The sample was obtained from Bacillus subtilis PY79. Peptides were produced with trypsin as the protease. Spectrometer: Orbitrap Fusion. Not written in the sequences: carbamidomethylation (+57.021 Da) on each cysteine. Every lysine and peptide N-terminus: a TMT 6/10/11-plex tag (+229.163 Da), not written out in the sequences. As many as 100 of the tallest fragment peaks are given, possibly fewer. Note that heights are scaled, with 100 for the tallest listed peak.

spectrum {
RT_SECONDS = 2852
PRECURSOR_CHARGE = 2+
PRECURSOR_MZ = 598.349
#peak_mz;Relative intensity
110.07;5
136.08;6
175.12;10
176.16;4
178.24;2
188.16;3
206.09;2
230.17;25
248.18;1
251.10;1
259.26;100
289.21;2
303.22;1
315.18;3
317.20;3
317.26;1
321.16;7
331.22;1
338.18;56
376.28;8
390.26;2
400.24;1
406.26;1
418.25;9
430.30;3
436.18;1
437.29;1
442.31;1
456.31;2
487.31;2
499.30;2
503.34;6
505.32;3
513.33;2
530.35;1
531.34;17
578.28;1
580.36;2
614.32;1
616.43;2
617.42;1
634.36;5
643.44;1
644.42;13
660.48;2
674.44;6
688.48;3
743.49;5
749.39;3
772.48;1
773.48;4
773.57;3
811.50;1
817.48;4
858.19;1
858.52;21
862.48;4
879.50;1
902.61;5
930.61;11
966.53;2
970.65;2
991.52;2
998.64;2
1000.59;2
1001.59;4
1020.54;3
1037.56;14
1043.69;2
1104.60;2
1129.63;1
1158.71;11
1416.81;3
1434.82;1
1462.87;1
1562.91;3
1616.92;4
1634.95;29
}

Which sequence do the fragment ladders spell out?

The precursor is at m/z 598.349, its charge is 2+, and its neutral mass is 1194.683 Da.

Starting from water plus a proton (19.018), the y series reads from the C-terminus:
y1 175.12: +156.10 = R
y2 338.18: +163.06 = Y
y 879.50: +541.32 = a gap (residues unknown)
Interval from the last y ion to the full peptide (MH+): 316.19 = S with the terminal +229.16

b ions read from the N-terminal end; the starting point is a proton (1.007):
b1 317.20: +316.19 = S with the terminal +229.16
b2 418.25: +101.05 = T
b3 531.34: +113.09 = L/I
b4 644.42: +113.08 = L/I
b5 743.49: +99.07 = V
b6 858.52: +115.03 = D
Last b -> MH+ - H2O (whole peptide): 319.16 = a gap, perhaps R + Y

Spectrum assigned to STIIVDYR (calc. 1194.681 Da). The masses do not tell L from I, so that choice is not read from the ladders.

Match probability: 0.99
Peaks accounted for: 175.12 = y1, 338.18 = y2, 879.50 = y7, 317.20 = b1, 418.25 = b2, 531.34 = b3, 644.42 = b4, 743.49 = b5, 858.52 = b6, 321.16 = y2-17, 436.18 = y3-17, 862.48 = y7-17, 400.24 = b2-18, 513.33 = b3-18, 289.21 = a1, 390.26 = a2, 503.34 = a3, 136.08 = Y immonium, 230.17 = intact tag
Further peaks fit a co-eluting peptide: TKLELDEEK (3+), giving 376.28 = y1, 505.32 = y2, 634.36 = y3, 688.48 = b2, 749.39 = y4, 930.61 = b4, 991.52 = y6, 1043.69 = b5, 1104.60 = y7, 1158.71 = b6, 1416.81 = b8